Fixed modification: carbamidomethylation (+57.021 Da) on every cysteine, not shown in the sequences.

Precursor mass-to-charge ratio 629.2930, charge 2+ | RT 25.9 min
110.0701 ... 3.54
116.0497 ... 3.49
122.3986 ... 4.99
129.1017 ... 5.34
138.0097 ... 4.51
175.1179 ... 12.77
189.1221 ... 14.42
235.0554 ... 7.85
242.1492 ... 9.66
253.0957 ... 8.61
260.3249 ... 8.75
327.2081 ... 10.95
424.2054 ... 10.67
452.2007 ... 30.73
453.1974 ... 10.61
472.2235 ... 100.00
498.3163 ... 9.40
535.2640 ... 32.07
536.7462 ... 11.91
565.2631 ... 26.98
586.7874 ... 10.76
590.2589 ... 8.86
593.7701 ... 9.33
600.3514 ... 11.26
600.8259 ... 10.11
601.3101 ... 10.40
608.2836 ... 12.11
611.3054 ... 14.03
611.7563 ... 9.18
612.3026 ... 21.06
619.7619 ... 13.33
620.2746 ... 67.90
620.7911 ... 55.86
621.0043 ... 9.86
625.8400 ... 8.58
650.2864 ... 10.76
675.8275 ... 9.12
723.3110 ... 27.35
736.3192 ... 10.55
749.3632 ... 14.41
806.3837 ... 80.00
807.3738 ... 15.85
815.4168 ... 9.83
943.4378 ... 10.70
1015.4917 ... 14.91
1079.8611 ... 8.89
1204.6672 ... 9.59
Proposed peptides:
1. AGWHGVDCSIR, very strong, 99%
Modified residues: only the fixed ones
Monoisotopic mass: 1256.5720 Da
Precursor mass error: -0.5 ppm
Backbone bonds with an ion: 8 of 10
Interpreted peaks:
110.0701 ... 3.54 "immonium H"
116.0497 ... 3.49 "?"
122.3986 ... 4.99 "?"
129.1017 ... 5.34 "?"
138.0097 ... 4.51 "?"
175.1179 ... 12.77 "y1"
189.1221 ... 14.42 "?"
235.0554 ... 7.85 "?"
242.1492 ... 9.66 "?"
253.0957 ... 8.61 "?"
260.3249 ... 8.75 "?"
327.2081 ... 10.95 "?"
424.2054 ... 10.67 "a4"
452.2007 ... 30.73 "b4"
453.1974 ... 10.61 "?"
472.2235 ... 100.00 "y8²⁺"
498.3163 ... 9.40 "?"
535.2640 ... 32.07 "y4"
536.7462 ... 11.91 "?"
565.2631 ... 26.98 "y9²⁺"
586.7874 ... 10.76 "?"
590.2589 ... 8.86 "?"
593.7701 ... 9.33 "y10²⁺"
600.3514 ... 11.26 "?"
600.8259 ... 10.11 "?"
601.3101 ... 10.40 "?"
608.2836 ... 12.11 "b6"
611.3054 ... 14.03 "?"
611.7563 ... 9.18 "?"
612.3026 ... 21.06 "?"
619.7619 ... 13.33 "?"
620.2746 ... 67.90 "?"
620.7911 ... 55.86 "?"
621.0043 ... 9.86 "?"
625.8400 ... 8.58 "?"
650.2864 ... 10.76 "y5"
675.8275 ... 9.12 "?"
723.3110 ... 27.35 "b7"
736.3192 ... 10.55 "?"
749.3632 ... 14.41 "y6"
806.3837 ... 80.00 "y7"
807.3738 ... 15.85 "?"
815.4168 ... 9.83 "?"
943.4378 ... 10.70 "y8"
1015.4917 ... 14.91 "?"
1079.8611 ... 8.89 "?"
1204.6672 ... 9.59 "?"

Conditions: Conditions of this sample: run type: standard. Tandem mass spectra were obtained by HCD. These are synthetic peptides, not a digest.